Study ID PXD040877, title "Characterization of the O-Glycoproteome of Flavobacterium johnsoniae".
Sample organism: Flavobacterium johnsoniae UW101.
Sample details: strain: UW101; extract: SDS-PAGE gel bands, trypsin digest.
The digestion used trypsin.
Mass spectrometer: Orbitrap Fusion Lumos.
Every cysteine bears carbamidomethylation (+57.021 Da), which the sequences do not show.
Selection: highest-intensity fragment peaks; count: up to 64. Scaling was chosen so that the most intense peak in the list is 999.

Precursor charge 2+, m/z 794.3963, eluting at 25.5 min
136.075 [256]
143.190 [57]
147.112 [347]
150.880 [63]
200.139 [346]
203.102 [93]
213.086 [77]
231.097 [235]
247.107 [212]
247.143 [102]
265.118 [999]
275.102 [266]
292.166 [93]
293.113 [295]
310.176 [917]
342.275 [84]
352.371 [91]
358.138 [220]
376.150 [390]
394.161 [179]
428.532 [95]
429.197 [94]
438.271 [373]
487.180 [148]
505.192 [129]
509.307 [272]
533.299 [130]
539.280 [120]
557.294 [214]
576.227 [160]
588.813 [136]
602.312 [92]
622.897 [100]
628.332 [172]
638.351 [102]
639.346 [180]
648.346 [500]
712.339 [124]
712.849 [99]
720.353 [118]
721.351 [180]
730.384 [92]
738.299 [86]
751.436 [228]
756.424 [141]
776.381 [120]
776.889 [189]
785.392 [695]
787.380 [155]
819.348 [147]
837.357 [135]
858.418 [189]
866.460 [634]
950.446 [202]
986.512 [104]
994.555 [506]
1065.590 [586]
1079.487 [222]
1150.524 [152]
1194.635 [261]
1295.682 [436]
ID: EYTEAKDLEAKYK [secure]
PTMs: none
Explained intensity: 78%
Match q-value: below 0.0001
Peaks accounted for:
136.075 imm(Y)
147.112 y1
200.139 internal AK
203.102 internal TE-CO
213.086 internal TE-H2O
231.097 internal TE
265.118 a2
275.102 b2-H2O
292.166 y2-H2O
293.113 b2
310.176 y2
376.150 b3-H2O
394.161 b3
429.197 internal DLEA
438.271 y3
505.192 b4-H2O
509.307 y4
533.299 y9^2+
576.227 b5-H2O
588.813 y10-H2O^2+
638.351 y5
639.346 y11-H2O^2+
648.346 y11^2+
712.339 b12-H2O^2+
721.351 b12^2+
751.436 y6
785.392 parent-H2O^2+
819.348 b7-H2O
837.357 b7
866.460 y7
950.446 b8
994.555 y8
1065.590 y9
1079.487 b9
1150.524 b10
1194.635 y10
1295.682 y11